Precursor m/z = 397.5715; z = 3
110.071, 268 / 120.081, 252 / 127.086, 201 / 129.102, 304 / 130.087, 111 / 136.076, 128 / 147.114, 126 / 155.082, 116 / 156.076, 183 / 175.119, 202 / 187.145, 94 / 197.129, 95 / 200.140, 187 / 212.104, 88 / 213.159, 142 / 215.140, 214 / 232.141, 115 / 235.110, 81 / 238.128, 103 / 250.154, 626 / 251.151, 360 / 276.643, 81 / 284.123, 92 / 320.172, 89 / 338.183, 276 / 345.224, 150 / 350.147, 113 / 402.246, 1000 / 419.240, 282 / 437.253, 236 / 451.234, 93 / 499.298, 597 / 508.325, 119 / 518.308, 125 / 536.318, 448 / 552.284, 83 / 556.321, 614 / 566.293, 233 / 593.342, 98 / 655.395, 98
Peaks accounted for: {"175.119": "y_1", "232.141": "y_2", "345.224": "y_3", "402.246": "y_4", "499.298": "y_5", "250.154": "y_5^2", "556.321": "y_6", "655.395": "y_7", "251.151": "b_2", "338.183": "b_3", "437.253": "b_4", "536.318": "b_5", "320.172": "b_3-H2O", "419.240": "b_4-H2O", "518.308": "b_5-H2O", "508.325": "a_5", "127.086": "int. GP-CO", "155.082": "int. GP", "212.104": "int. GPG", "110.071": "imm H"}
Hits:
* LHSVVVGPGLGR, secure
Mods: none
Calculated monoisotopic mass: 1189.6931 Da
Mass error: -0.4 ppm
Bonds covered: 10 of 11
Taxon: Danio rerio
Observed mass: 1189.693 Da

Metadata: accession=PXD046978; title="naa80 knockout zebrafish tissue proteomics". Taxon: Danio rerio. The sample: material: gut; genotype: wild type. The proteins were cleaved with trypsin. The instrument in this experiment was Orbitrap Exploris 480; ions were fragmented by HCD.